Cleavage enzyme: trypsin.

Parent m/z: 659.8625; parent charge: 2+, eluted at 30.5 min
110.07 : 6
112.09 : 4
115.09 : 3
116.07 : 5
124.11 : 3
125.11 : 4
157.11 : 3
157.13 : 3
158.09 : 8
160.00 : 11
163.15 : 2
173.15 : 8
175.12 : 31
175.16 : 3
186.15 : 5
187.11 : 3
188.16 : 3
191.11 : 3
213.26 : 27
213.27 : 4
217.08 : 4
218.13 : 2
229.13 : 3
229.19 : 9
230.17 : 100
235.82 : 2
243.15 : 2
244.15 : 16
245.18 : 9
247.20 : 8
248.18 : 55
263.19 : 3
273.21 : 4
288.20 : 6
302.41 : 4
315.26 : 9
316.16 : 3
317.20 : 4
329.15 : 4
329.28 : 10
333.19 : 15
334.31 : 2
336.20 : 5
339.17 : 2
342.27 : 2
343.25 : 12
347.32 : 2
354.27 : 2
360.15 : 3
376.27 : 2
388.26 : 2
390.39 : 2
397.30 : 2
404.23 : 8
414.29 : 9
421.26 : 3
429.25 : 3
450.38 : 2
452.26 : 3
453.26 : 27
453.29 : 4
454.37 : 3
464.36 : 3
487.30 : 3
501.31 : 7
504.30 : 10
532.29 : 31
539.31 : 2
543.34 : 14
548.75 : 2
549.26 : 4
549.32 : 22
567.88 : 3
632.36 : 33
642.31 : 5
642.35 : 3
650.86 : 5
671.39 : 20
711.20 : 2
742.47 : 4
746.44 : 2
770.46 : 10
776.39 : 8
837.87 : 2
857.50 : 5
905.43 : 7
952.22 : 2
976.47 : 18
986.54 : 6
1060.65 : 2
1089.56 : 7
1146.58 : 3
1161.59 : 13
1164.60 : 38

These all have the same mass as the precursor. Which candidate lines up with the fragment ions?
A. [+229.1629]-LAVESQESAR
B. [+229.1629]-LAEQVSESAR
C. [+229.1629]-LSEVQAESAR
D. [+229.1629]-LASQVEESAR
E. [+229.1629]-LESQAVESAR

B
b and y ions with a match: 9 for A, 13 for B, 6 for C, 8 for D and 6 for E.

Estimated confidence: near certain
Ions assigned:
m/z 175.12: y1
m/z 333.19: y3
m/z 549.26: y5
m/z 776.39: y7
m/z 905.43: y8
m/z 976.47: y9
m/z 343.25: b1
m/z 414.29: b2
m/z 543.34: b3
m/z 671.39: b4
m/z 770.46: b5
m/z 857.50: b6
m/z 986.54: b7
m/z 157.11: y1-H2O
m/z 158.09: y1-NH3
m/z 229.13: y2-NH3
m/z 316.16: y3-NH3
m/z 315.26: a1
m/z 742.47: a5
m/z 650.86: precursor-H2O++
m/z 329.15: AEQ internal
m/z 112.09: imm(R-NH3)
m/z 230.17: intact tag